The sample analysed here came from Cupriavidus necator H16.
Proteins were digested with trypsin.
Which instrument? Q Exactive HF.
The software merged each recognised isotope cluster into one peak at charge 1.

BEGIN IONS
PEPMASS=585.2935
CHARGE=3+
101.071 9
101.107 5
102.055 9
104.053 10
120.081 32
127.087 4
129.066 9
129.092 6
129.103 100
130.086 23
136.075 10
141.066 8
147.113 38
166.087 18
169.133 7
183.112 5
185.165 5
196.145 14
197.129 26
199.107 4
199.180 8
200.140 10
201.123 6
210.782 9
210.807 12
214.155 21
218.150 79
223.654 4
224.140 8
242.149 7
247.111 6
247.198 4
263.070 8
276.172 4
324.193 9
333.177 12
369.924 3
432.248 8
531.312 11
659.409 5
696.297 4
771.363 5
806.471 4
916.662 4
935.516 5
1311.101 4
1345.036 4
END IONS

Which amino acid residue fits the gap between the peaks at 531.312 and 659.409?
Here the gap is 128.097, a match for lysine (K) with its residue mass of 128.095.

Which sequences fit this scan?
QLVM[Oxidation]DSEEFKVVDAK
Confidence: strong

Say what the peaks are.
- 147.11: y(1)
- 218.15: y(2)
- 333.18: y(3)
- 432.25: y(4)
- 531.31: y(5)
- 659.41: y(6)
- 806.47: y(7)
- 935.52: y(8)
- 242.15: b(2)
- 129.10: y(1)-H2O
- 130.09: y(1)-NH3
- 200.14: y(2)-H2O
- 201.12: y(2)-NH3
- 224.14: b(2)-H2O
- 324.19: b(3)-NH3
- 101.07: a(1)
- 214.16: a(2)
- 247.11: int VM[Oxidation]
- 263.07: int M[Oxidation]D
- 276.17: int FK
- 101.11: Imm-K
- 102.06: Imm-E
- 104.05: Imm-M
- 120.08: Imm-F